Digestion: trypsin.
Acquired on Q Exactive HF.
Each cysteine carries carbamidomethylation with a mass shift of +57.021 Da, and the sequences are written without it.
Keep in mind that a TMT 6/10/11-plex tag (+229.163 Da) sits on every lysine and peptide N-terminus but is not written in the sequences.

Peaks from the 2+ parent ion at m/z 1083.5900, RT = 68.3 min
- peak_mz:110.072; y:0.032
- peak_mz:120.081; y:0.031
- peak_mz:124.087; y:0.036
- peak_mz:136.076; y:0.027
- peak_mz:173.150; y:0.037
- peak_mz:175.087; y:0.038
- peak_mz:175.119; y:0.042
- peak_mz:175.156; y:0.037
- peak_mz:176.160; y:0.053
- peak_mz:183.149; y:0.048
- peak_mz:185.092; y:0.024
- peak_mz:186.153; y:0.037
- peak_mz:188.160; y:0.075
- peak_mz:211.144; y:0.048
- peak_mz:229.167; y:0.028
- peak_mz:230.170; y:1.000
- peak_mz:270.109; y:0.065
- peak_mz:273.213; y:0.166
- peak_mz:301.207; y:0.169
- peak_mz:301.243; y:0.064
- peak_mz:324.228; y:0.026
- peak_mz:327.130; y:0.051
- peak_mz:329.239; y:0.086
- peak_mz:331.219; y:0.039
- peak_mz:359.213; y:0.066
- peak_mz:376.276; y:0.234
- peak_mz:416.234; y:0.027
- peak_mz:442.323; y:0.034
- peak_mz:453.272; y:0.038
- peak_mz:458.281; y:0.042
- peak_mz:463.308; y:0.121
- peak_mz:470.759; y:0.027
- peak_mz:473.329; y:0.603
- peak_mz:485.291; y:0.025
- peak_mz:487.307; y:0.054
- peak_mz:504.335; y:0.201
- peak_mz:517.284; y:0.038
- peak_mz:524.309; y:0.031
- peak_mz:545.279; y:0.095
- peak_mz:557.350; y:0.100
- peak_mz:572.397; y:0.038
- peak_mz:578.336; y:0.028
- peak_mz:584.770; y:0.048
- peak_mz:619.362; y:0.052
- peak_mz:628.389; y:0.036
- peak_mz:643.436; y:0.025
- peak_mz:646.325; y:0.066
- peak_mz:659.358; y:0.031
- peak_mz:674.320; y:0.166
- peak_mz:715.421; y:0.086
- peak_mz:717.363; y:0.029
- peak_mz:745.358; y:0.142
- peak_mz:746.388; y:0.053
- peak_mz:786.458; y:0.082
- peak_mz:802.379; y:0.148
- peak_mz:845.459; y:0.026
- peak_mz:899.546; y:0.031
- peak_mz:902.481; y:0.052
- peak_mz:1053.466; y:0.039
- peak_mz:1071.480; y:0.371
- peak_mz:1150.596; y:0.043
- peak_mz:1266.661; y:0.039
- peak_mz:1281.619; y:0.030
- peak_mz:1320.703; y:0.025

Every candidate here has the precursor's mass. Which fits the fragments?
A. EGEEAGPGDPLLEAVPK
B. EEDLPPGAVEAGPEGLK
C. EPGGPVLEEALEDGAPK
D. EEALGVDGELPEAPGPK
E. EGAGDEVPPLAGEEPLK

A

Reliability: 99%
Labelled peaks: cleaved tag = 230.170, internal PGD = 270.109, internal PLL = 324.228, internal GPGD = 327.130, a1 = 331.219, b1 = 359.213, y1 = 376.276, b2 = 416.234, internal PLLE = 453.272, y2 = 473.329, a3 = 517.284, internal PLLEA = 524.309, b3 = 545.279, y3 = 572.397, y4 = 643.436, a4 = 646.325, b4 = 674.320, a5 = 717.363, b5 = 745.358, b6 = 802.379, b9-H2O = 1053.466, b9 = 1071.480, b11 = 1281.619